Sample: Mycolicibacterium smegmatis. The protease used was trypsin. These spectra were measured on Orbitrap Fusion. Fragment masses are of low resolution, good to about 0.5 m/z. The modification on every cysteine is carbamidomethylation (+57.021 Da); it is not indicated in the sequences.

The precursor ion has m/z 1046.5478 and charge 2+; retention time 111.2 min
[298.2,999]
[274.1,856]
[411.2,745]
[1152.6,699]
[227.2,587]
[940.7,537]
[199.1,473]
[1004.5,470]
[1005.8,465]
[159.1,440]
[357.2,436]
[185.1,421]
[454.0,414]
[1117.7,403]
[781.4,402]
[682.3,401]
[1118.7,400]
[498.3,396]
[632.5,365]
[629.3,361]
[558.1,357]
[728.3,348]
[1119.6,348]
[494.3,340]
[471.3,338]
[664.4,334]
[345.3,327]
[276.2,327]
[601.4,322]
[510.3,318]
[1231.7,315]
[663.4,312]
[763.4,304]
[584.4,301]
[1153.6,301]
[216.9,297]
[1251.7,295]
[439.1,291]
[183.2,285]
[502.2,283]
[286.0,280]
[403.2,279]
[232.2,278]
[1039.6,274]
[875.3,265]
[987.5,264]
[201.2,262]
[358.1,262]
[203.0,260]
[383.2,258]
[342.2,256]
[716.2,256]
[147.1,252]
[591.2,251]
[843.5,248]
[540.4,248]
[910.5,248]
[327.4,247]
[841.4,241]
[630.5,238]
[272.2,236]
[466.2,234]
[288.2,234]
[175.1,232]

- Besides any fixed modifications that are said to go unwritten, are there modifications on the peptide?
  Yes, record oxidation on M7.

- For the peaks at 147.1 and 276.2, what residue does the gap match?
  Observed difference: 129.1. Matching residue: glutamate (E). Residue mass: 129.0.

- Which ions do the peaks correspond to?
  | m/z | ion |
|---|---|
| 147.1 | y1 |
| 185.1 | a2 |
| 276.2 | y2 |
| 439.1 | y3 or b4 |
| 510.3 | y4 or b5 |
| 682.3 | y6 |
| 781.4 | y7 |
| 841.4 | b8 |
| 910.5 | y8 |
| 940.7 | b9 or y17²⁺ |
| 1039.6 | y9 |
| 1152.6 | y10 |
| 1153.6 | y10 M+1 |
| 1251.7 | y11 |

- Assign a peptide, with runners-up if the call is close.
  LVPEALM[+15.9949]AVIEEVTAAYEK
Estimated confidence: near certain

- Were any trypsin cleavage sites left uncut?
  Zero.